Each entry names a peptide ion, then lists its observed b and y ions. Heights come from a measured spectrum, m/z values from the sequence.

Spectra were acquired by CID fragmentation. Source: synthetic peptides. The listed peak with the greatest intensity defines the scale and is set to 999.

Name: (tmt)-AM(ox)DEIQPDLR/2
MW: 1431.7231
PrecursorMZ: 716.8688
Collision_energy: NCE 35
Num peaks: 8
288.203 999 y2
500.283 59 y4
563.270 294 b3
692.312 59 b4
741.425 118 y6
870.468 353 y7
933.455 176 b6
1145.535 940 b8

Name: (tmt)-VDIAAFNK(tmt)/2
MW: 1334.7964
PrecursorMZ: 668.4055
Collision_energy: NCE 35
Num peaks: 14
329.239 190 b1
376.276 100 y1
444.266 999 b2
490.319 160 y2
557.350 260 b3
628.387 310 b4
637.387 470 y3
699.424 220 b5
708.424 290 y4
779.461 420 y5
846.492 140 b6
892.545 729 y6
960.535 80 b7
1007.572 410 y7

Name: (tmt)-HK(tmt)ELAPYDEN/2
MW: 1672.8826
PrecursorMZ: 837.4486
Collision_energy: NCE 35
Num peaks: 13
367.229 20 b1
519.329 180 b5^2
567.855 20 b6^2
637.246 150 y5
649.387 60 b7^2
706.901 999 b8^2
708.284 70 y6
724.487 30 b2
771.422 170 b9^2
853.530 70 b3
966.614 130 b4
1037.651 380 b5
1307.668 20 y9

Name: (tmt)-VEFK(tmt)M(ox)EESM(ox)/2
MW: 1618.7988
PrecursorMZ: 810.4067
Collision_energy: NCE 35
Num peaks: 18
329.239 160 b1
458.281 380 b2
481.807 130 b4^2
555.325 90 b5^2
581.770 10 y7^2
605.350 130 b3
619.846 529 b6^2
658.206 40 y5
684.368 999 b7^2
727.884 699 b8^2
962.608 130 b4
1015.464 70 y6
1109.643 20 b5
1162.532 250 y7
1238.686 20 b6
1291.575 180 y8
1367.728 30 b7
1454.760 10 b8

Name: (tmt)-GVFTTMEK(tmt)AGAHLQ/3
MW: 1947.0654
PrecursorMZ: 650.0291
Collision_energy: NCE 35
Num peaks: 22
260.160 31 y2
386.260 15 b2
397.219 46 y3
468.257 31 y4
477.290 31 y7^2
525.278 31 y5
533.328 15 b3
541.811 31 y8^2
596.315 46 y6
607.332 108 y9^2
634.376 31 b4
676.886 154 b8^2
712.405 154 b9^2
735.424 31 b5
740.915 154 b10^2
776.434 999 b11^2
781.914 15 y12^2
831.448 92 y13^2
844.963 354 b12^2
866.464 31 b6
901.505 77 b13^2
995.507 31 b7

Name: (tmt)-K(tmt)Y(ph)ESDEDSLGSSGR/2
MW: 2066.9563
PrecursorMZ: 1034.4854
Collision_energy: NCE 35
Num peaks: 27
319.172 30 y3
406.204 10 y4
463.226 70 y5
576.310 50 y6
587.428 90 b1
663.342 999 y7
703.318 50 b7^2
741.275 20 y13^2
746.834 10 b8^2
778.369 140 y8
803.376 20 b9^2
830.458 30 b2
831.887 50 b10^2
875.403 20 b11^2
907.412 599 y9
947.430 120 b13^2
959.500 140 b3
1022.439 20 y10
1109.471 100 y11
1161.559 460 b5
1238.513 20 y12
1290.602 80 b6
1405.629 639 b7
1481.543 30 y13
1605.745 10 b9
1662.766 20 b10
1893.852 30 b13

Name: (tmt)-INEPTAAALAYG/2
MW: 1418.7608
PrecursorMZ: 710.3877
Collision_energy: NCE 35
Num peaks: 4
926.514 333 b7
997.552 999 b8
1110.636 999 b9
1181.673 666 b10

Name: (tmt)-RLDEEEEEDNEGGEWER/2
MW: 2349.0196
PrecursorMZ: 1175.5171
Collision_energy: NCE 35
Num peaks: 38
386.271 30 b1
490.241 80 y3
499.355 10 b2
614.382 320 b3
619.283 20 y4
676.305 30 y5
733.326 220 y6
739.787 10 y12^2
743.425 80 b4
744.836 10 b10^2
804.308 20 y13^2
837.868 30 b12^2
862.369 40 y7
866.379 10 b13^2
868.830 20 y14^2
872.468 110 b5
926.343 10 y15^2
930.900 20 b14^2
976.412 999 y8
982.885 50 y16^2
1001.510 160 b6
1023.940 40 b15^2
1088.461 120 b16^2
1091.439 130 y9
1130.553 290 b7
1220.481 80 y10
1259.595 130 b8
1349.524 150 y11
1374.622 859 b9
1478.567 110 y12
1488.665 30 b10
1607.609 130 y13
1617.708 210 b11
1731.751 10 b13
1736.652 280 y14
1851.679 10 y15
1860.793 60 b14
1964.763 60 y16

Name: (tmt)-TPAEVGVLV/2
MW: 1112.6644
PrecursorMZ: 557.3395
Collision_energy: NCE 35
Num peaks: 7
231.170 80 y2
486.329 20 y5
499.308 999 b3
628.350 20 b4
727.419 20 b5
784.440 40 b6
883.509 230 b7

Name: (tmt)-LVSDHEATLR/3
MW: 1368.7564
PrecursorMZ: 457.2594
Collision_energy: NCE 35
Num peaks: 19
175.119 170 y1
288.203 40 y2
343.254 40 b1
363.698 689 y6^2
389.251 180 y3
391.224 989 b5^2
421.212 40 y7^2
442.323 210 b2
460.288 70 y4
464.728 10 y8^2
491.264 200 b7^2
514.262 30 y9^2
529.355 70 b3
541.788 70 b8^2
589.330 849 y5
598.330 60 b9^2
644.382 999 b4
726.389 20 y6
781.441 40 b5

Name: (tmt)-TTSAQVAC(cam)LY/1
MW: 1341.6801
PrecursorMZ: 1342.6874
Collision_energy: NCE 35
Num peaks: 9
432.266 30 b2
519.298 80 b3
590.335 140 b4
718.393 599 b5
817.462 699 b6
888.499 619 b7
1012.477 10 y9
1048.529 809 b8
1161.614 999 b9

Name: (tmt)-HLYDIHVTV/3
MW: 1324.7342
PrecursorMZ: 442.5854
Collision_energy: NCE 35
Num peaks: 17
219.134 288 y2
240.660 38 b2^2
318.202 19 y3
322.192 96 b3^2
367.229 269 b1
379.705 211 b4^2
423.721 384 y7^2
436.247 519 b5^2
480.313 231 b2
504.777 999 b6^2
554.311 787 b7^2
568.345 58 y5
604.835 231 b8^2
683.372 154 y6
758.403 38 b4
846.436 58 y7
871.488 96 b5

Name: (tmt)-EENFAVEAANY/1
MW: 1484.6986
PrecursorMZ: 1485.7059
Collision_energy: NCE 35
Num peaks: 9
488.255 70 b2
602.298 160 b3
749.367 340 b4
820.404 669 b5
919.472 739 b6
1048.515 999 b7
1119.552 889 b8
1190.589 849 b9
1304.632 619 b10

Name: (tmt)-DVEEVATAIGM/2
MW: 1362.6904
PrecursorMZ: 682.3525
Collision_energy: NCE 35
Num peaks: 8
320.164 333 y3
391.201 222 y4
492.249 222 y5
563.286 222 y6
801.419 222 b5
872.456 444 b6
973.504 555 b7
1044.541 999 b8